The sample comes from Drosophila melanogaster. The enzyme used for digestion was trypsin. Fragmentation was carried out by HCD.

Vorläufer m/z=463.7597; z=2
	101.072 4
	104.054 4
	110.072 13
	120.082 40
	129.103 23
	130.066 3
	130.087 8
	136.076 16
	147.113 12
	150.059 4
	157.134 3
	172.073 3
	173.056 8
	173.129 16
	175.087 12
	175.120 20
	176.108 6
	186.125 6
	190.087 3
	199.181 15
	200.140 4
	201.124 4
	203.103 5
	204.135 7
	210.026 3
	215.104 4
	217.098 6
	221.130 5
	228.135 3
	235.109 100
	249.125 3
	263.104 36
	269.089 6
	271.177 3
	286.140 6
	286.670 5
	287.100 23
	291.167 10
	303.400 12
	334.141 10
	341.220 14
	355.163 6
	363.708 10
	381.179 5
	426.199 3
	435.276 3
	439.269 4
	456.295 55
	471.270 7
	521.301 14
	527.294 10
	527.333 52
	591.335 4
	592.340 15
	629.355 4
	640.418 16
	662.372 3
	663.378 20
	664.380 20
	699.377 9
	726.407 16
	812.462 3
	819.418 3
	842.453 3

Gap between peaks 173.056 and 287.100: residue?
They sit 114.044 apart, and that matches asparagine (N) (residue mass 114.043).

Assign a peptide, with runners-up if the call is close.
DGNIAPLAR (99%)

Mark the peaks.
| m/z | ion |
|---|---|
| 173.056 | b2 |
| 175.120 | y1 |
| 269.089 | b3-18 |
| 287.100 | b3 |
| 439.269 | y4-17 |
| 456.295 | y4 |
| 527.333 | y5 |
| 640.418 | y6 |

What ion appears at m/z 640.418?
The peak at m/z 640.418 comes from y6, that is, the last 6 residues (IAPLAR), charge 1+.

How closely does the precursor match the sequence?
Error +7.2 ppm vs. calculated m/z 463.7563.